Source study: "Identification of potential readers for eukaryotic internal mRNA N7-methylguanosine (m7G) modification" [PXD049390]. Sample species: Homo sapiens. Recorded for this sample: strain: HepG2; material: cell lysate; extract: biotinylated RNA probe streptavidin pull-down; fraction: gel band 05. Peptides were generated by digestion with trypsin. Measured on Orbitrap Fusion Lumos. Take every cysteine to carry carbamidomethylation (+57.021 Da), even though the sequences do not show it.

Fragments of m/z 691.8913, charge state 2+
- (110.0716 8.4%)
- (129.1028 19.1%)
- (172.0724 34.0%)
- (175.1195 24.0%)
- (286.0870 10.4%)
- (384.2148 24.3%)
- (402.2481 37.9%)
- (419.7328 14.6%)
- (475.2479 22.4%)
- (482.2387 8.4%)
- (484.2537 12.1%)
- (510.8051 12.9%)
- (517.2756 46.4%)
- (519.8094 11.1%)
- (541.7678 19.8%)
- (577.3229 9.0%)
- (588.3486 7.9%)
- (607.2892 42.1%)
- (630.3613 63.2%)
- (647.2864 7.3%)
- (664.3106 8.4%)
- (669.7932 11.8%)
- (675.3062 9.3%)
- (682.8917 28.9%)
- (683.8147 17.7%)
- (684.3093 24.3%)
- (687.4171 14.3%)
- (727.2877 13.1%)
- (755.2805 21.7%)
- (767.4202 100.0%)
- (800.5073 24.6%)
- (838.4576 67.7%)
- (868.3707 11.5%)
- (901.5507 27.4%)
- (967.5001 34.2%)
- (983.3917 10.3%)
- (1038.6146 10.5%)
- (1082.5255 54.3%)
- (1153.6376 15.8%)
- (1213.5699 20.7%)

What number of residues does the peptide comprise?
It has 12 residues.

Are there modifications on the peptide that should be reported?
No, nothing to report.

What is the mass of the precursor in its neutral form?
Taking the proton mass 1.00728 off the m/z and then multiplying by 2 gives 1381.768 Da.

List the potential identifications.
TKDHTLVQTIAR
Match probability: 0.99
Other candidates: none

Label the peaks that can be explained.
110.0716 immonium H | 175.1195 y1 | 482.2387 b4 | 510.8051 y9-H2O(2+) | 519.8094 y9(2+) | 577.3229 y10(2+) | 588.3486 y5 | 682.8917 prec-H2O(2+) | 687.4171 y6 | 800.5073 y7 | 901.5507 y8 | 1038.6146 y9 | 1153.6376 y10
Likely interfering peptide: GNMDEAHIDQVR (2+), giving 172.0724 b2 | 402.2481 y3 | 517.2756 y4 | 630.3613 y5 | 755.2805 b7 | 767.4202 y6 | 838.4576 y7 | 868.3707 b8 | 967.5001 y8 | 983.3917 b9 | 1082.5255 y9 | 1213.5699 y10